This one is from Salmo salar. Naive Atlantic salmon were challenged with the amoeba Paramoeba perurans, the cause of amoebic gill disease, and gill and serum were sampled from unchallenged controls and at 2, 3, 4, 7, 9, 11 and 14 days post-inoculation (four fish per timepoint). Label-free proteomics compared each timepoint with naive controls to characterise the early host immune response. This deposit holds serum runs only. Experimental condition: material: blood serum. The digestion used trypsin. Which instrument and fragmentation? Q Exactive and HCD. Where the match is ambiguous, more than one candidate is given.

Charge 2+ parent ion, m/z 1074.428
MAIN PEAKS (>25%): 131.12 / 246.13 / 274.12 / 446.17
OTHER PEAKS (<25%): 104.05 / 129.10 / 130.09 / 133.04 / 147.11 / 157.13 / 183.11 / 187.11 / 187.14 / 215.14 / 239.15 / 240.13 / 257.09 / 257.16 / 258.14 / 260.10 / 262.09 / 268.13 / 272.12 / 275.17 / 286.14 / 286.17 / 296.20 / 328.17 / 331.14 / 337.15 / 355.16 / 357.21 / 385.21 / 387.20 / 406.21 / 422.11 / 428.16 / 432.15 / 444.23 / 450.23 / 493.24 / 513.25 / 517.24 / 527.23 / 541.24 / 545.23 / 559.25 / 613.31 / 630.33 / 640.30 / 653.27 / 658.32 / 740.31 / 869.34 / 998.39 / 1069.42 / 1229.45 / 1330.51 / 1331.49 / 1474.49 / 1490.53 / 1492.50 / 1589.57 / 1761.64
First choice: LC(cam)LGDVC(cam)TC(cam)AEESC(cam)SMQK (0.99)
PTMs: carbamidomethylation on C2, carbamidomethylation on C7, carbamidomethylation on C9 and carbamidomethylation on C14; Molecular formula: C82H138N24O33S5; Monoisotopic mass: 2146.8462 Da; Backbone bonds with an ion: 16 of 17; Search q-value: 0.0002; Observed mass: 2146.841 Da; Residues whose order the peaks leave open: L1-C2
Fragment annotation: 274.12 [b2+], 246.13 [a2+], 446.17 [internal-C(cam)LGD], 286.14 [internal-LGD], 133.04 [imm C(cam)], 493.24 [y4+], 740.31 [y6+], 258.14 [y2-NH3+], 331.14 [internal-C(cam)LG], 869.34 [y7+], 559.25 [b5+], 275.17 [y2+], 387.20 [b3+], 1490.53 [y12+], 1330.51 [y11+], 653.27 [y5+], 998.39 [y8+], 129.10 [y1-H2O+], 147.11 [y1+], 1229.45 [y10+], 257.16 [y2-H2O+], 1069.42 [y9+], 130.09 [y1-NH3+], 630.33 [a6+], 541.24 [b5-H2O+], 658.32 [b6+], 406.21 [y3+], 260.10 [internal-VC(cam)], 272.12 [internal-GDV], 385.21 [internal-LGDV], 104.05 [imm M], 444.23 [b4+], 432.15 [internal-GDVC(cam)], 640.30 [b6-H2O+], 262.09 [internal-C(cam)T], 1761.64 [y15+], 422.11 [internal-C(cam)TC(cam)]